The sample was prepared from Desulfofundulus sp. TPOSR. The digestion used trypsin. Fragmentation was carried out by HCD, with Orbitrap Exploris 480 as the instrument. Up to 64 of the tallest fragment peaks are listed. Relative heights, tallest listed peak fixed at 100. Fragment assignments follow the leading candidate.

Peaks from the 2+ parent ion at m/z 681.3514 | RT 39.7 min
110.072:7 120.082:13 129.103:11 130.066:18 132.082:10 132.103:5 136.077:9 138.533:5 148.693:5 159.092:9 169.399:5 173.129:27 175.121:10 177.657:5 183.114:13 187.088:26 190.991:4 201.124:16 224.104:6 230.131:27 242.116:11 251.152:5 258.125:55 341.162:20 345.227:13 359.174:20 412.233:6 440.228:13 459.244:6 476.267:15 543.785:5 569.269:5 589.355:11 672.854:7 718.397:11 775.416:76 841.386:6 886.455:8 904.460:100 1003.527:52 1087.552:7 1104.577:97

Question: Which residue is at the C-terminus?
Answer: That is arginine (R).

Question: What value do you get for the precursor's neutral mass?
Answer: It comes to 1360.688 Da, via (m/z − 1.00728) × 2.

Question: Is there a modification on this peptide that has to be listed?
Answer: None.

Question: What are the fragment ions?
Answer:
m/z 175.121: y1
m/z 345.227: y3
m/z 476.267: y4
m/z 589.355: y5
m/z 718.397: y6
m/z 775.416: y7
m/z 904.460: y8
m/z 1003.527: y9
m/z 1104.577: y10
m/z 258.125: b2
m/z 359.174: b3
m/z 459.244: y4-NH3
m/z 886.455: y8-H2O
m/z 1087.552: y10-NH3
m/z 543.785: y10-H2O²⁺
m/z 341.162: b3-H2O
m/z 440.228: b4-H2O
m/z 569.269: b5-H2O
m/z 230.131: a2
m/z 173.129: internal TV-CO
m/z 183.114: internal TV-H2O
m/z 201.124: internal TV
m/z 159.092: imm W

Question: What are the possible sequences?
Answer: AWTVEGEIMGLR 99%

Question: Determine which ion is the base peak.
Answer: The peak at m/z 904.460 is assigned to y8, which represents the last 8 residues (EGEIMGLR), charge 1+.

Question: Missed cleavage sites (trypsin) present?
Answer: Zero missed sites.

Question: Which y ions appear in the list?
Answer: y1, y3, y4, y5, y6, y7, y8, y9 and y10.

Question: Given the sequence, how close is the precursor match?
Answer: Computed m/z 681.3477, giving +5.4 ppm error.